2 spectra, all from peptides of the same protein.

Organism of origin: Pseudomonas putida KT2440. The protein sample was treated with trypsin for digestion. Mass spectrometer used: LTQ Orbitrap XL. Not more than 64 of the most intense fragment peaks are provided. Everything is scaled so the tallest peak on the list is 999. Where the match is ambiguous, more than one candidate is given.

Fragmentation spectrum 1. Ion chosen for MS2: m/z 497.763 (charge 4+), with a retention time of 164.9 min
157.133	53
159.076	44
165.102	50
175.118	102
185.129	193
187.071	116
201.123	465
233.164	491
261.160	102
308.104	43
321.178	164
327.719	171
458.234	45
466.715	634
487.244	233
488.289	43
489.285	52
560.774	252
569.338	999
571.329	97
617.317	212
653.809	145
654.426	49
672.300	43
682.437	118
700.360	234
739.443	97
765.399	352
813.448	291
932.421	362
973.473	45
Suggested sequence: LREIGLGEFC[Carbamidomethyl]LELHSSK
Reliability: almost certain, 99%
Ions assigned:
| m/z | ion |
|---|---|
| 159.076 | int(GE-CO) |
| 187.071 | int(GE) |
| 308.104 | int(FC[Carbamidomethyl]) |
| 321.178 | y(3)+ |
| 458.234 | y(4)+ |
| 487.244 | y(8)++ |
| 560.774 | y(9)++ |
| 569.338 | b(5)+ |
| 653.809 | y(11)++ |
| 700.360 | y(6)+ |
| 739.443 | b(7)+ |
| 813.448 | y(7)+ |
| 973.473 | y(8)+ |

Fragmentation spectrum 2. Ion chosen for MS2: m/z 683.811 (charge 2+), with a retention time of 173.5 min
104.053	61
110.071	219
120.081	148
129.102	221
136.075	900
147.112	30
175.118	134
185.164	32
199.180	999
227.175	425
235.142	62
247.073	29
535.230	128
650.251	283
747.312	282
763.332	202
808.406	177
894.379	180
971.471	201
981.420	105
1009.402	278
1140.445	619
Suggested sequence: LIMDMLDEAC[Carbamidomethyl]R
Reliability: almost certain, 99%
Ions assigned:
| m/z | ion |
|---|---|
| 104.053 | imm M |
| 175.118 | y(1)+ |
| 199.180 | a(2)+ |
| 227.175 | b(2)+ |
| 247.073 | int(MD) |
| 535.230 | y(4)+ |
| 650.251 | y(5)+ |
| 763.332 | y(6)+ |
| 894.379 | y(7)+ |
| 1009.402 | y(8)+ |
| 1140.445 | y(9)+ |

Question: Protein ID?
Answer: DNA helicase-related protein (PP_3691, Q88GN0).